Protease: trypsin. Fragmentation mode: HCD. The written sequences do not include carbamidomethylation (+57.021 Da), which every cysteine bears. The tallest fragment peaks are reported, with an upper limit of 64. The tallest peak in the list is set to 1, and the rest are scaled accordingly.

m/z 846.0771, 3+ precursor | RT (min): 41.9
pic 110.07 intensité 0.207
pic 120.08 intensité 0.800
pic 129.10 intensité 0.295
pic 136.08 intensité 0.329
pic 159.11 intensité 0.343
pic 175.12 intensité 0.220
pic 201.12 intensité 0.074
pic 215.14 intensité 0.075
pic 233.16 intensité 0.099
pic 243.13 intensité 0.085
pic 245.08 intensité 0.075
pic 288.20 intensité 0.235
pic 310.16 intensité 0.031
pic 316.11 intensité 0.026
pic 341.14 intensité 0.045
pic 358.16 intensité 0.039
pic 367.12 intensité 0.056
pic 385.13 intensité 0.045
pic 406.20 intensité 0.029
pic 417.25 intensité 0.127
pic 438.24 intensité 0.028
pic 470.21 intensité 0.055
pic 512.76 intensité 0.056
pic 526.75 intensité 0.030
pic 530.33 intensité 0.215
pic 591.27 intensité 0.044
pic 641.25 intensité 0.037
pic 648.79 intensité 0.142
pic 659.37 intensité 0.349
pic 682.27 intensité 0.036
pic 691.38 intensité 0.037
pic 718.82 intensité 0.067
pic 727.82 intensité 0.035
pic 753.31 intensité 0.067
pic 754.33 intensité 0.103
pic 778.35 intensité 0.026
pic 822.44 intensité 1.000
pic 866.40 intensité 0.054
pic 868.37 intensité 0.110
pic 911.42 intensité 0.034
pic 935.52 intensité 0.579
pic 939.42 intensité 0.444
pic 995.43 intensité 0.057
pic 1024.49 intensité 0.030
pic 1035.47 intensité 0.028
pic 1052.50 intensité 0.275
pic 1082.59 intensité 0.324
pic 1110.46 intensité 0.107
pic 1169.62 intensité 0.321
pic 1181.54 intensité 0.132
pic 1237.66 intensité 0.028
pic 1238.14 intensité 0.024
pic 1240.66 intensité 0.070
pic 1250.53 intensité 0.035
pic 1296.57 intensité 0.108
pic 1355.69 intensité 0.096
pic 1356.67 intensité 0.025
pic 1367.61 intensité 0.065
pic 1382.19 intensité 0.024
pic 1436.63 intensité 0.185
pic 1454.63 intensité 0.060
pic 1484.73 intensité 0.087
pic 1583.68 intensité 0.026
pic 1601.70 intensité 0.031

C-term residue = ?
The residue is arginine (R).

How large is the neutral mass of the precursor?
2535.209 Da [(m/z − 1.00728) × 3].

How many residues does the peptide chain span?
The peptide has 22 residues.

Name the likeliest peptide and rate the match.
SVDDSHLNAIEDASFLYELEIR - confident

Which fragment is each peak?
175.12 -> y1, 288.20 -> y2, 417.25 -> y3, 530.33 -> y4, 659.37 -> y5, 822.44 -> y6, 935.52 -> y7, 1082.59 -> y8, 1169.62 -> y9, 1240.66 -> y10, 1355.69 -> y11, 1484.73 -> y12, 641.25 -> b6, 754.33 -> b7, 868.37 -> b8, 939.42 -> b9, 470.21 -> b9^2, 1052.50 -> b10, 526.75 -> b10^2, 1181.54 -> b11, 591.27 -> b11^2, 1296.57 -> b12, 648.79 -> b12^2, 1367.61 -> b13, 1454.63 -> b14, 727.82 -> b14^2, 1601.70 -> b15, 1035.47 -> b10-17, 1436.63 -> b14-18, 718.82 -> b14-18^2, 995.43 -> b18-17^2, 159.11 -> a2, 911.42 -> a9, 215.14 -> internal-IE-28, 243.13 -> internal-IE, 245.08 -> internal-ED, 316.11 -> internal-EDA, 358.16 -> internal-IED, 406.20 -> internal-LYE, 110.07 -> immonium H, 120.08 -> immonium F, 136.08 -> immonium Y

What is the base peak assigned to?
m/z 822.44 is due to y6, that is, the last 6 residues (YELEIR), charge 1+.

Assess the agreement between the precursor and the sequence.
Taking 846.0782 as the calculated m/z, the error equals -1.4 ppm.